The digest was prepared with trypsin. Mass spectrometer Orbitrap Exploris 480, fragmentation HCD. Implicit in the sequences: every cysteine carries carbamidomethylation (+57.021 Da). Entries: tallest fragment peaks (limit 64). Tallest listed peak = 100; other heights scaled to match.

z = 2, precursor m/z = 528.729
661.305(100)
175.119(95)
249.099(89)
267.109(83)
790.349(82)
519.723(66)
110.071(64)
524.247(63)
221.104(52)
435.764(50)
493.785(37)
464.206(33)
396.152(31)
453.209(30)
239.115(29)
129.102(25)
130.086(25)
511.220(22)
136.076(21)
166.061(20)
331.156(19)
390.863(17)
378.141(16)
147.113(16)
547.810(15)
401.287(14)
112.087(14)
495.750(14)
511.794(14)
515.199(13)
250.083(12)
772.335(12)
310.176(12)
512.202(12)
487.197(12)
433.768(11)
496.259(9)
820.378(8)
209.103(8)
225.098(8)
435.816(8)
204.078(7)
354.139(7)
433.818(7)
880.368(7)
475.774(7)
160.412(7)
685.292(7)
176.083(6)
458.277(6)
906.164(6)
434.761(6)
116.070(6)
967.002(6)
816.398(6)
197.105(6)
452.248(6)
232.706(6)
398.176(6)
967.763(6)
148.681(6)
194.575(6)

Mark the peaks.
110.07 imm H
112.09 imm R-17
136.08 imm Y
175.12 y(1)
209.10 internal HA
239.12 a(2)
249.10 b(2)-18
267.11 b(2)
331.16 y(5)(2+)
378.14 b(3)-18
396.15 b(3)
453.21 y(3)
464.21 y(7)(2+)
487.20 internal HAYD
515.20 b(4)-18
519.72 p-18(2+)
524.25 y(4)
661.31 y(5)
772.34 y(6)-18
790.35 y(6)

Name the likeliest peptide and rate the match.
EHEHAYDR
Posterior probability: 99%

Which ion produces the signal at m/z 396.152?
You are looking at b(3) at m/z 396.152, which corresponds to the first 3 residues (EHE), charge 1+.

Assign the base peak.
The peak at m/z 661.305 is assigned to y(5), which represents the last 5 residues (HAYDR), charge 1+.